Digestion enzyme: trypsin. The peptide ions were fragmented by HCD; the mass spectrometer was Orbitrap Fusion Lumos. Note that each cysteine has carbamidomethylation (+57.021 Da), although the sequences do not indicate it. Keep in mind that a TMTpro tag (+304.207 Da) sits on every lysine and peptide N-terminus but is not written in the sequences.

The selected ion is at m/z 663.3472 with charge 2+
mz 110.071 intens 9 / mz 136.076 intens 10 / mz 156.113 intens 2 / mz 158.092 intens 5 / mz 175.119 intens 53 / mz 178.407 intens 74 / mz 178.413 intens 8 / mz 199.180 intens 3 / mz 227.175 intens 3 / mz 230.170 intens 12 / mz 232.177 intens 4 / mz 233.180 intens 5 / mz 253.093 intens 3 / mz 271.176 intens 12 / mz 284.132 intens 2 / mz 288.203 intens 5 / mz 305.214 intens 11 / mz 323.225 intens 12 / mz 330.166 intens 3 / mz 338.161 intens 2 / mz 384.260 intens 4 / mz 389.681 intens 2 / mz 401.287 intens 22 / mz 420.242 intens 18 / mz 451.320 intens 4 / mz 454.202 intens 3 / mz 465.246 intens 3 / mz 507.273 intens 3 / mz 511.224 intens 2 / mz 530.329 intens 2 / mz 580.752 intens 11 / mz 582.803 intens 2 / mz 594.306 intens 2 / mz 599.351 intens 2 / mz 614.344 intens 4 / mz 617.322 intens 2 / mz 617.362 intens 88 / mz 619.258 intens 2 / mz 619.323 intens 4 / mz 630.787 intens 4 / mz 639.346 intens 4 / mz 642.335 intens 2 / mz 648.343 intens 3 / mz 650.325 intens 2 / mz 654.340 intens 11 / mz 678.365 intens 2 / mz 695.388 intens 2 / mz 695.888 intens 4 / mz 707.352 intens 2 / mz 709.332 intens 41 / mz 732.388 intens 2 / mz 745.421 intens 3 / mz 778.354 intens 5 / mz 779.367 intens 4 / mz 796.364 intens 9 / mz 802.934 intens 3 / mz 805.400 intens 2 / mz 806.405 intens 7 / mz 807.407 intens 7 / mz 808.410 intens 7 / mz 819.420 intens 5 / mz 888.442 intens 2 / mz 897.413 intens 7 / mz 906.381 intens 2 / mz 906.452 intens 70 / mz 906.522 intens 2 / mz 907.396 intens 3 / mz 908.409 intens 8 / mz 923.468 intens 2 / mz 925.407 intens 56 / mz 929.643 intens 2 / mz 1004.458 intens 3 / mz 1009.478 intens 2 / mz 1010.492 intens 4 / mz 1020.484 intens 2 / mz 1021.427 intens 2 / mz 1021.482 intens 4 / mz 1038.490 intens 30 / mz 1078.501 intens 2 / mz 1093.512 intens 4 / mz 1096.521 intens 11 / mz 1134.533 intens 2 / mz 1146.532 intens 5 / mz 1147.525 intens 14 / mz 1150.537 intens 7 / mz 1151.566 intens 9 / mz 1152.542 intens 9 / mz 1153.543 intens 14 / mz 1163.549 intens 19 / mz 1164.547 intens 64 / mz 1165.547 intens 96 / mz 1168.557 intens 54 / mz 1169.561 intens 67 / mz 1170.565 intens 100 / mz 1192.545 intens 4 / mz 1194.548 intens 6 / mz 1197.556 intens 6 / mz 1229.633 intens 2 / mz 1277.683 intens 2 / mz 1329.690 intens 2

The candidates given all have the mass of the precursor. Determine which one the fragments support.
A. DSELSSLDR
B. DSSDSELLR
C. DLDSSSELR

B

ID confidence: secure
Annotation:
mz,ion
175.12,y_1
288.20,y_2
401.29,y_3
530.33,y_4
617.36,y_5
732.39,y_6
819.42,y_7
906.45,y_8
420.24,b_1
507.27,b_2
594.31,b_3
709.33,b_4
796.36,b_5
925.41,b_6
1038.49,b_7
1151.57,b_8
158.09,y_1-NH3
271.18,y_2-NH3
384.26,y_3-NH3
599.35,y_5-H2O
888.44,y_8-H2O
778.35,b_5-H2O
907.40,b_6-H2O
1020.48,b_7-H2O
897.41,a_6
1010.49,a_7
654.34,prec-H2O++
330.17,int SEL
305.21,intact tag